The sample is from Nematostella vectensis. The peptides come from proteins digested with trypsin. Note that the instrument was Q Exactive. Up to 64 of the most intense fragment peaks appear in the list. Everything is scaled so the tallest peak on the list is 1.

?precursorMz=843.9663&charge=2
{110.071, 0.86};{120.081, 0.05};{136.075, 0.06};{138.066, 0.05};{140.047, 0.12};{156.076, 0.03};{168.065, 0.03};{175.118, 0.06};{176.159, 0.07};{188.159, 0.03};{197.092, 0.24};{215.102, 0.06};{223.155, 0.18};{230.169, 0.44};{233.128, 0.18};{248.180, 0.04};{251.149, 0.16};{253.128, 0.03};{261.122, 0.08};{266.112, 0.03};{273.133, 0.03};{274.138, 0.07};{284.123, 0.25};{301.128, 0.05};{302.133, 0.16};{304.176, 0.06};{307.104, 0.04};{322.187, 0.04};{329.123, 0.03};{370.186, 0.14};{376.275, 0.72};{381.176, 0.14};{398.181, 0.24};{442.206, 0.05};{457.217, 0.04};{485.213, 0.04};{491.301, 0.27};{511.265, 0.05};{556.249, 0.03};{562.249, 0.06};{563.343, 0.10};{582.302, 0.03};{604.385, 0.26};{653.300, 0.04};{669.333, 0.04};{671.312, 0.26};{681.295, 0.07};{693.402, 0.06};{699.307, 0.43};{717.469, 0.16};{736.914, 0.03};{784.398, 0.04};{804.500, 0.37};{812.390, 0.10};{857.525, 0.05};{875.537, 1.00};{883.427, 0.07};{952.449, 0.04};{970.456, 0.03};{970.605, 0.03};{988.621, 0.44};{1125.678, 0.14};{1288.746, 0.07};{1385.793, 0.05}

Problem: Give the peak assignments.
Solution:
m/z 376.275: y(1)
m/z 491.301: y(2)
m/z 604.385: y(3)
m/z 717.469: y(4)
m/z 804.500: y(5)
m/z 875.537: y(6)
m/z 988.621: y(7)
m/z 1125.678: y(8)
m/z 563.343: y(8)++
m/z 1288.746: y(9)
m/z 1385.793: y(10)
m/z 693.402: y(10)++
m/z 736.914: y(11)++
m/z 215.102: b(2)
m/z 302.133: b(3)
m/z 562.249: b(5)
m/z 699.307: b(6)
m/z 812.390: b(7)
m/z 883.427: b(8)
m/z 970.456: b(9)
m/z 857.525: y(6)-H2O
m/z 970.605: y(7)-H2O
m/z 197.092: b(2)-H2O
m/z 284.123: b(3)-H2O
m/z 381.176: b(4)-H2O
m/z 681.295: b(6)-H2O
m/z 952.449: b(9)-H2O
m/z 274.138: a(3)
m/z 671.312: a(6)
m/z 784.398: a(7)
m/z 223.155: internal HI-CO
m/z 233.128: internal PY-CO
m/z 251.149: internal HI
m/z 261.122: internal PY
m/z 273.133: internal YH-CO
m/z 301.128: internal YH
m/z 322.187: internal HIA
m/z 398.181: internal PYH
m/z 485.213: internal SPYH
m/z 511.265: internal PYHI
m/z 582.302: internal PYHIA
m/z 669.333: internal PYHIAS
m/z 110.071: H immonium
m/z 136.075: Y immonium
m/z 230.169: cleaved tag

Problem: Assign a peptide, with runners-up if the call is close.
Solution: (ac)-TASPYHIASLLDK(tmt) - 99%

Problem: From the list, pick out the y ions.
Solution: y1, y2, y3, y4, y5, y6, y7, y8, y9, y10 and y11.

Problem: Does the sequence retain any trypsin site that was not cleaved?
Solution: The peptide contains none.

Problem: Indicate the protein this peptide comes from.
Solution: Cullin-associated NEDD8-dissociated protein 1 (NEMVEDRAFT_v1g128552, A7SR99), residues 2 to 14.